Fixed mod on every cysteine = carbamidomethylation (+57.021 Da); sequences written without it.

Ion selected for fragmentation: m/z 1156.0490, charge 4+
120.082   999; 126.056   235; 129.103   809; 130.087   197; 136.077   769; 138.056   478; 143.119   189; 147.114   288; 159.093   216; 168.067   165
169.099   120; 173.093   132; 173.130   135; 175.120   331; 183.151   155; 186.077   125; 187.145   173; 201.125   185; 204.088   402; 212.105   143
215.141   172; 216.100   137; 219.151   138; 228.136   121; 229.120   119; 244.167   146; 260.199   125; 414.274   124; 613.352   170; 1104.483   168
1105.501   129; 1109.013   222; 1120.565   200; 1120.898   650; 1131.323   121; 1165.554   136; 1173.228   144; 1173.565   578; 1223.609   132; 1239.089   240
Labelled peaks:
120.08 immonium F
129.10 y1-H2O
130.09 y1-NH3
136.08 immonium Y
147.11 y1
219.15 a2
260.20 y2
1109.01 y19 2+
1165.55 y20 2+
1173.23 y31 3+
1173.57 y31 3+ isotope
1239.09 y21 2+
Peptide call: FVSVTDYYEPIDDGSQSQIFISESYDATTHFETTCLDVLK, probability 0.60

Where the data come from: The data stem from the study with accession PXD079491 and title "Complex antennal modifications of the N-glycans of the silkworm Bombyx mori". organism=Bombyx mori. The sample: extract: HILIC glycopeptide enrichment, trypsin in-solution digest. Peptides were produced with trypsin as the protease. The spectra come from Q Exactive HF, and fragmentation was by HCD.